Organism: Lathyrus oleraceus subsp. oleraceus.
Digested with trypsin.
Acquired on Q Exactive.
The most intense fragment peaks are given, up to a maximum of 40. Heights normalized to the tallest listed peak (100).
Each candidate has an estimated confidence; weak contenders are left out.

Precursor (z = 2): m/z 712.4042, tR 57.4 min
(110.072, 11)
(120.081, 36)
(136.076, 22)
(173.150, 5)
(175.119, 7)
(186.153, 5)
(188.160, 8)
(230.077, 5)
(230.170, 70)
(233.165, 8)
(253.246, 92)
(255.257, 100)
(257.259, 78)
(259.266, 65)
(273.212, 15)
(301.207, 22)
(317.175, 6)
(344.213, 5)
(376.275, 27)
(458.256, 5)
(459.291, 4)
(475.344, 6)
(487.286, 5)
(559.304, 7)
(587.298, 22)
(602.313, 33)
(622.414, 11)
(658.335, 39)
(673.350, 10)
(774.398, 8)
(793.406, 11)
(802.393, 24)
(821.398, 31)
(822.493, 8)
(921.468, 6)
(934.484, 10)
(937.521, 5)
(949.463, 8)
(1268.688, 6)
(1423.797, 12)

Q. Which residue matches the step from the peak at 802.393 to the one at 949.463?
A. Here the gap is 147.070, a match for phenylalanine (F) with its residue mass of 147.068.

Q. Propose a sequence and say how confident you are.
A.
1. [TMT6plex]-AWDAEFVK[TMT6plex] - 99%

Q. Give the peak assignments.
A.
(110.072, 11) unassigned
(120.081, 36) imm(F)
(136.076, 22) unassigned
(173.150, 5) unassigned
(175.119, 7) unassigned
(186.153, 5) unassigned
(188.160, 8) unassigned
(230.077, 5) unassigned
(230.170, 70) intact tag
(233.165, 8) unassigned
(253.246, 92) unassigned
(255.257, 100) unassigned
(257.259, 78) unassigned
(259.266, 65) unassigned
(273.212, 15) a1
(301.207, 22) b1
(317.175, 6) unassigned
(344.213, 5) unassigned
(376.275, 27) y1
(458.256, 5) unassigned
(459.291, 4) a2
(475.344, 6) y2
(487.286, 5) b2
(559.304, 7) unassigned
(587.298, 22) unassigned
(602.313, 33) b3
(622.414, 11) y3
(658.335, 39) unassigned
(673.350, 10) b4
(774.398, 8) a5
(793.406, 11) unassigned
(802.393, 24) b5
(821.398, 31) unassigned
(822.493, 8) y5
(921.468, 6) a6
(934.484, 10) unassigned
(937.521, 5) y6
(949.463, 8) b6
(1268.688, 6) unassigned
(1423.797, 12) precursor

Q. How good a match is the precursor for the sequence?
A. Calc. m/z 712.4029, error +1.8 ppm.

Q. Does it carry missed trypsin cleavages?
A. The peptide contains none.